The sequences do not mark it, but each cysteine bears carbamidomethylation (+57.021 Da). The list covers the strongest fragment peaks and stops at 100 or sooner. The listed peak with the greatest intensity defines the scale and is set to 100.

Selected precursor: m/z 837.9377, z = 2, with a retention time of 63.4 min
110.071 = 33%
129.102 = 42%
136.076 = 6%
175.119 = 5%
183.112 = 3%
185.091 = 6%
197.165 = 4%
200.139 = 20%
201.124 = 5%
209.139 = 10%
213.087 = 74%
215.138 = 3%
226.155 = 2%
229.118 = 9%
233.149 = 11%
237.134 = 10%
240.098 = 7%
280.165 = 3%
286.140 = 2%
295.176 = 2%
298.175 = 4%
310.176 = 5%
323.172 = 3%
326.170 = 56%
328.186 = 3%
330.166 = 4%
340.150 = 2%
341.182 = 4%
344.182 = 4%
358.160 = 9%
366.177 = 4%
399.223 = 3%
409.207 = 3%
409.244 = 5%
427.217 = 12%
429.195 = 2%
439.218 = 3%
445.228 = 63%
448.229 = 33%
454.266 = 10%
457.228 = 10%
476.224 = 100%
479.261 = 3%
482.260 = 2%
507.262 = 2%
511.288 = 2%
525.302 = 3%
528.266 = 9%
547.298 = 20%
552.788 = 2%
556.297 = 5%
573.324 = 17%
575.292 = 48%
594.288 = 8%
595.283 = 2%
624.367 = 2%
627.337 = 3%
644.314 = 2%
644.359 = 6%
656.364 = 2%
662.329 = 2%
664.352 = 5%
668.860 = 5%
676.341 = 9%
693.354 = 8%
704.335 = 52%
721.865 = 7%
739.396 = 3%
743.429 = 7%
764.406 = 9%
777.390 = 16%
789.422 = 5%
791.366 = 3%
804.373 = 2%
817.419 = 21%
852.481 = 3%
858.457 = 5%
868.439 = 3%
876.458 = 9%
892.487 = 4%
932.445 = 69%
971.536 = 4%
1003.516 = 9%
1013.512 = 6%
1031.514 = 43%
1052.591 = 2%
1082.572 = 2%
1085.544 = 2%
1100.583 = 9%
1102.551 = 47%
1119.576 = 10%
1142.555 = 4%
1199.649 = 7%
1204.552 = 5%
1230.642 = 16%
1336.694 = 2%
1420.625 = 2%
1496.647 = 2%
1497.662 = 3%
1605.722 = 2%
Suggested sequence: [Gln->pyro-Glu]-QQVHVELDVAKPDLT, 99%
Mods: cyclisation to pyroglutamate on the N-terminus
Cleavages seen: 12 of 14
Protein: Glial fibrillary acidic protein (GFAP, P14136)
Location: 218-232
Protein's organism: Homo sapiens
Explained peaks: 476.22 [b4], 213.09 [PD internal], 932.45 [b8], 445.23 [y4], 326.17 [PDL internal], 704.34 [b6], 575.29 [b5], 1102.55 [b10], 1031.51 [b9], 110.07 [imm. H], 448.23 [a4], 817.42 [b7], 200.14 [AK internal], 547.30 [a5], 573.32 [y5], 1230.64 [b11], 427.22 [y4-H2O], 233.15 [y2], 209.14 [VH-CO internal], 457.23 [VELD internal], 237.13 [VH internal], 454.27 [KPDL internal], 1003.52 [a9], 676.34 [a6], 358.16 [ELD internal], 229.12 [VE internal], 1100.58 [y10], 721.87 [b13++], 240.10 [b2], 1199.65 [y11], 743.43 [y7], 1013.51 [b9-H2O], 185.09 [PD-CO internal], 644.36 [y6], 201.12 [VE-CO internal], 858.46 [y8], 668.86 [y12++], 664.35 [b12++], 789.42 [a7], 556.30 [y5-NH3], 366.18 [HVE internal], 330.17 [y3-H2O], 971.54 [y9], 341.18 [KPD internal], 328.19 [LDV internal], 627.34 [y6-NH3], 215.14 [y2-H2O], 479.26 [HVEL internal], 399.22 [LDVA internal], 1082.57 [y10-H2O], 286.14 [DVA internal], 340.15 [ELD-H2O internal], 226.16 [KP internal]

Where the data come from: Species of origin: Homo sapiens. Sample details: clinical group: histologically normal; time: adult; material: spinal cord; extract: basic reversed-phase peptide fractionation; method: basic reversed-phase fractionation, LTQ Orbitrap Elite; fraction: 05. Fragmentation | HCD.